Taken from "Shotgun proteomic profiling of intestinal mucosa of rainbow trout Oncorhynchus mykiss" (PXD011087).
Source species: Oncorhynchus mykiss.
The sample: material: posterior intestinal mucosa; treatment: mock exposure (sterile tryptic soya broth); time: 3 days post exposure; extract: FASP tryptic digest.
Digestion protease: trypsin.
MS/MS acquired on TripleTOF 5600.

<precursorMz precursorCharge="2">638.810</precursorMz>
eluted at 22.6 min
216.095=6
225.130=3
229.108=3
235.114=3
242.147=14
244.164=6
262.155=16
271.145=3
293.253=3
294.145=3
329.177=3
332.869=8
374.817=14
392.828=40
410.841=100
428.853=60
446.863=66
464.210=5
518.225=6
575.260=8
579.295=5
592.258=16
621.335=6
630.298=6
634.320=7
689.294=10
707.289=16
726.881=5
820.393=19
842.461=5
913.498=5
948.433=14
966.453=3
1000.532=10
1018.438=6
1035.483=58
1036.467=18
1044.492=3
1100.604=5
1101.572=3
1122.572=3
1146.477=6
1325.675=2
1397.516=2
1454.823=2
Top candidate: LQSQLDQSDSR
Assignment confidence: 99%
Close rivals: none
Modified residues: none
Calculated mass: 1275.6055 Da
Bond coverage: 7 of 10
Order not fixed by the main ion series: L1-Q2, S8-D9, S10-R11
Explained peaks: {"242.147": "b2", "262.155": "y2", "329.177": "b3", "464.210": "y4", "592.258": "y5", "630.298": "parent-NH3²⁺", "689.294": "y6-H2O", "707.289": "y6", "820.393": "y7", "948.433": "y8", "1018.438": "y9-NH3", "1035.483": "y9", "1146.477": "y10-NH3"}